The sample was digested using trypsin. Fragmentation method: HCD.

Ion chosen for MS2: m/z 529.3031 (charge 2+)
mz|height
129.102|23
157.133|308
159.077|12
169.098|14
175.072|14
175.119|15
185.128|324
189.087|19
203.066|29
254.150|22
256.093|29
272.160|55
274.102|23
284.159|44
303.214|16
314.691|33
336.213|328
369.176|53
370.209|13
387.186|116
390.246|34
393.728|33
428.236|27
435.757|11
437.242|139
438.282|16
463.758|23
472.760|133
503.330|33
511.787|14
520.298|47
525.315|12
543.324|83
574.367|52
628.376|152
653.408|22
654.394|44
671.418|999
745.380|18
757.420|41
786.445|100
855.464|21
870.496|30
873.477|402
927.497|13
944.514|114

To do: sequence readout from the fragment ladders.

The neutral mass of the precursor (m/z 529.3031, 2+) is 1056.592 Da.

In the y series, reading runs from the C-terminus and begins at water plus a proton (19.018):
y? 390.246: +371.228 = a gap, not read here
y? 503.330: +113.084 = L/I
y? 574.367: +71.037 = A
y? 671.418: +97.051 = P
y? 786.445: +115.027 = D
y? 873.477: +87.032 = S
y? 944.514: +71.037 = A
Spacing between the final y ion and MH+: 113.08 = L/I

Take a proton (1.007) as the start and read the b series from the N-terminus:
b2 185.128: +184.121 = a gap that could be A + L/I
b3 272.160: +87.032 = S
b4 387.186: +115.026 = D

Sequence with mass gaps: LASDPAL[371.228 Da]. Any L could be I.

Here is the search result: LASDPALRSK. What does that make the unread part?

- RSK: calculated 371.228, observed 371.228
Its calculated mass is 1056.593 Da, and the precursor gives 1056.592.

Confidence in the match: 99%
Marked peaks: 129.102: y(1)-H2O | 157.133: a(2) | 159.077: AS internal | 169.098: PA internal | 175.072: SD-CO internal | 185.128: b(2) | 203.066: SD internal | 254.150: b(3)-H2O | 256.093: ASD-H2O internal | 272.160: b(3) | 274.102: ASD internal | 336.213: y(6)^2 | 369.176: b(4)-H2O | 387.186: b(4) | 390.246: y(3) | 393.728: y(7)^2 | 428.236: y(8)-H2O^2 | 437.242: y(8)^2 | 438.282: PALR internal | 463.758: y(9)-H2O^2 | 472.760: y(9)^2 | 503.330: y(4) | 520.298: parent-H2O^2 | 525.315: PALRS internal | 574.367: y(5) | 653.408: y(6)-H2O | 654.394: y(6)-NH3 | 671.418: y(6) | 786.445: y(7) | 855.464: y(8)-H2O | 873.477: y(8) | 944.514: y(9)